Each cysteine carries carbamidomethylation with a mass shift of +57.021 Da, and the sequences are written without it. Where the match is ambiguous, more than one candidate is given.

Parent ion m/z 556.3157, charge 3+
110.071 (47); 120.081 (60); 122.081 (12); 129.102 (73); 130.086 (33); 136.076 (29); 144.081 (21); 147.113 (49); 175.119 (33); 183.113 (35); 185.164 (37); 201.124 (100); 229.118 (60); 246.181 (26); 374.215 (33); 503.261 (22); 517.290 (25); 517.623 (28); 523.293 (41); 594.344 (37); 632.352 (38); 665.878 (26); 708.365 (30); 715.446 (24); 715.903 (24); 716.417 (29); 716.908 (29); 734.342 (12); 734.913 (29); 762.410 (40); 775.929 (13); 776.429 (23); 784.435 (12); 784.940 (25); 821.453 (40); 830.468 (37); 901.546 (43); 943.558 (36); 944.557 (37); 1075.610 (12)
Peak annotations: 147.113 [y1] | 246.181 [y2] | 715.446 [y6] | 830.468 [y7] | 943.558 [y8] | 594.344 [y10 2+] | 715.903 [y13 2+] | 784.435 [y14 2+] | 523.293 [y14 3+] | 129.102 [y1-H2O] | 130.086 [y1-NH3] | 110.071 [imm H] | 944.557 [y8 M+1]
Proposed peptide: VHTAALMLDKNNLVK (almost certain, 99%)
PTMs: none; Intensity explained: 35%; Backbone bonds with an ion: 8 of 14; Protein match: U5 small nuclear ribonucleoprotein 200 kDa helicase (SNRNP200, O75643); Residues: 957-971; Observed mass: 1665.925 Da

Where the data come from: The sample derives from Homo sapiens. The method of fragmentation was HCD.